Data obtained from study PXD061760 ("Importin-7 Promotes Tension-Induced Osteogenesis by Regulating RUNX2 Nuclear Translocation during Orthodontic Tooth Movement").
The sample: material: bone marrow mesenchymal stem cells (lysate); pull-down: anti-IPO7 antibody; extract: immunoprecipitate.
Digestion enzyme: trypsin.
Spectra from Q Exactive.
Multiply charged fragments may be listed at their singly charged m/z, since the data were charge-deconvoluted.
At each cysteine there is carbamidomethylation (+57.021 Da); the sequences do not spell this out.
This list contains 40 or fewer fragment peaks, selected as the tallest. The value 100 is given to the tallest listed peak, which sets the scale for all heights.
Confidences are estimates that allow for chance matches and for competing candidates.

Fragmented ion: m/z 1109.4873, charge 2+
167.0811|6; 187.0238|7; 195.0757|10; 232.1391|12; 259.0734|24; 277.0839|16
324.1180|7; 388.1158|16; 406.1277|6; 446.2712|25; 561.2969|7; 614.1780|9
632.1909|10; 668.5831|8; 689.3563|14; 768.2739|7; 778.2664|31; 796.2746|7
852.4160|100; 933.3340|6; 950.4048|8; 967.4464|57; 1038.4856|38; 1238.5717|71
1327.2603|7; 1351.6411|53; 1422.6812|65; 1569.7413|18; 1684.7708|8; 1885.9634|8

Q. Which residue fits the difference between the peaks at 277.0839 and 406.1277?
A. Gap: 129.0438 | Match: glutamate (E) | Residue mass: 129.0426

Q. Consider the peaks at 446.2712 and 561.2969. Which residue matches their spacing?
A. The difference is 115.0257, which corresponds to aspartate (D), residue mass 115.0269.

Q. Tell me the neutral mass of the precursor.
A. By the relation M = (m/z − 1.00728) × 2, M is 2216.960 Da.

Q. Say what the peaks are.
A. 852.4160 [y7], 1238.5717 [y11], 1422.6812 [y13], 967.4464 [y8], 1351.6411 [y12], 1038.4856 [y9], 778.2664 [b6-H2O], 446.2712 [y4], 259.0734 [b2-H2O], 1569.7413 [y14], 388.1158 [b3-H2O], 277.0839 [b2], 689.3563 [y6], 232.1391 [y2], 632.1909 [b5-NH3], 950.4048 [y8-NH3], 796.2746 [b6], 561.2969 [y5], 406.1277 [b3]

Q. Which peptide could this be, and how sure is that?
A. EM(+15.99)EENFALEAAN(+0.98)YQDTIGR [confident]

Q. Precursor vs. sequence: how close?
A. Compared with the calculated m/z (1109.4839), the error amounts to +3.1 ppm.

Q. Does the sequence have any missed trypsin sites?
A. Missed sites: 0.

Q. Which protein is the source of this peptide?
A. Vimentin (Vim, P31000), residues 346 to 364.

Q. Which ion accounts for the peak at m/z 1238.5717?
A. That peak, m/z 1238.5717, is y11: the last 11 residues (EAANYQDTIGR), charge 1+.